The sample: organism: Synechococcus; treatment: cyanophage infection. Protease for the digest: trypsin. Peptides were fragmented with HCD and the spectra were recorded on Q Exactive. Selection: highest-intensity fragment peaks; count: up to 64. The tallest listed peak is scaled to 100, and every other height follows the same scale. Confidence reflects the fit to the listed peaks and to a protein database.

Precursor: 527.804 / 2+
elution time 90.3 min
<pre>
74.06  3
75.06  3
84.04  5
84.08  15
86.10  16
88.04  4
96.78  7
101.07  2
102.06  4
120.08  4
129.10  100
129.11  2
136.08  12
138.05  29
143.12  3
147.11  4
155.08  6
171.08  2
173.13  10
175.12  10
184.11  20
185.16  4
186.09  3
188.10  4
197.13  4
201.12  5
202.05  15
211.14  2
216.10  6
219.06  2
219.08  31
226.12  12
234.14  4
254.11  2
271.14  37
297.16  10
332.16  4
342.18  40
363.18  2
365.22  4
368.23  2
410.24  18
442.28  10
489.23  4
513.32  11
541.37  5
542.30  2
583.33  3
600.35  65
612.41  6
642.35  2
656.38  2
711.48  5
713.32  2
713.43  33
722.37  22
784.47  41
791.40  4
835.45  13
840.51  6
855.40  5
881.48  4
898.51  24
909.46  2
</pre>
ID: (cam)-VNAISAGPIR
Conf.: 0.85
Runners-up: something unlisted, 0.15
Mods: carbamidomethylation on the N-terminus
Chemical formula: C45H79N15O14
Calculated monoisotopic mass: 1053.5931 Da
Bond coverage: 7 of 9
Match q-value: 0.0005
Peak assignments: {"y1": 175.12, "y4": 442.28, "y5": 513.32, "y6": 600.35, "y7": 713.43, "y8": 784.47, "y9": 898.51, "b2": 271.14, "b3": 342.18, "y3-NH3": 368.23, "y9-NH3": 881.48, "b2-NH3": 254.11, "a1": 129.10, "internal GP": 155.08, "internal IS-CO": 173.13, "internal NA": 186.09, "internal IS": 201.12, "internal PI": 211.14, "internal SAG": 216.10, "internal AGP": 226.12, "Imm-L/I": 86.10, "Imm-R": 129.11}